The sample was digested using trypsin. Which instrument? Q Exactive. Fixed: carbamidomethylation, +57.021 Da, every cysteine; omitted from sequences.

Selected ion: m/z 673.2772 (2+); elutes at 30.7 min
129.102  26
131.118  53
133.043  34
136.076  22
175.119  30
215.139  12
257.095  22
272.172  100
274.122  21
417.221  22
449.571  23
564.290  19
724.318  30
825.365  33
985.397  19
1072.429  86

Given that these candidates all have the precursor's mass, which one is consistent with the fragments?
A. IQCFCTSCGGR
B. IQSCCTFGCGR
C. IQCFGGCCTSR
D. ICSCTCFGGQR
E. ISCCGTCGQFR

Candidate D. The matched b and y ions number 1 for A, 1 for B, 1 for C, 8 for D and 3 for E.

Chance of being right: 99%
Identified fragments: 1072.43 [y9]; 133.04 [immonium C(cam)]; 825.37 [y7]; 175.12 [y1]; 724.32 [y6]; 417.22 [y4]; 274.12 [b2]; 564.29 [y5]; 985.40 [y8]